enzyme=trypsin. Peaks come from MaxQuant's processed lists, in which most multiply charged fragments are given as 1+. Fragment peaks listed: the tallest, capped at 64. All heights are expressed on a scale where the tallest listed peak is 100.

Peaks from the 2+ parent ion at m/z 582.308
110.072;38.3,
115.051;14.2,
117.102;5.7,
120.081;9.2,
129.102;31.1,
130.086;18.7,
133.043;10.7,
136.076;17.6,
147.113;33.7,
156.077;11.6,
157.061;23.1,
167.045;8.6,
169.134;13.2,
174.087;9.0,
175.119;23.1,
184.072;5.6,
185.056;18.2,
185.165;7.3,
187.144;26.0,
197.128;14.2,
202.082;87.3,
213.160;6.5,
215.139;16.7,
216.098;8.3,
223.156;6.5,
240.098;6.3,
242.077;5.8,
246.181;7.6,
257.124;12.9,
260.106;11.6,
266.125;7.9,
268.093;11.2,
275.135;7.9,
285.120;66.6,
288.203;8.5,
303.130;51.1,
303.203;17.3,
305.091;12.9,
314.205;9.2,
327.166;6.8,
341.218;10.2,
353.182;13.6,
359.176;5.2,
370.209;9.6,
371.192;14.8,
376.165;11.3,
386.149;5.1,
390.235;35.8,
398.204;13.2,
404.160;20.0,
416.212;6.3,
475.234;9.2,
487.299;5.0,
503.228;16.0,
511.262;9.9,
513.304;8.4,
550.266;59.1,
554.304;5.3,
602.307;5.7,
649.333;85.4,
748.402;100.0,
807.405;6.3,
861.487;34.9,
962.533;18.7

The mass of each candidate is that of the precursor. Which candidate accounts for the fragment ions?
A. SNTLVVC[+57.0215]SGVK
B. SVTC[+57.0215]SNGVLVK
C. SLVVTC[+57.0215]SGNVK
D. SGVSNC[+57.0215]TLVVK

Which one? A, SNTLVVC[+57.0215]SGVK. Totals of matched b and y ions: 12 for A, 2 for B, 2 for C and 2 for D.

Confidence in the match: 99%
Annotated peaks:
748.402	y7
202.082	b2
649.333	y6
285.120	b3-H2O
550.266	y5
303.130	b3
390.235	y4
861.487	y8
147.113	y1
129.102	y1-H2O
187.144	int TL-CO
404.160	int VC[+57.0215]SG
130.086	y1-NH3
962.533	y9
185.056	b2-NH3
303.203	y3
215.139	int TL
197.128	int TL-H2O
398.204	b4-H2O
305.091	int C[+57.0215]SG
260.106	int VC[+57.0215]
133.043	imm(C(cam))
314.205	int TLV
174.087	a2
216.098	int NT
275.135	a3
246.181	y2
185.165	int LV-CO
213.160	int LV
416.212	b4
184.072	b2-H2O
359.176	int VVC[+57.0215]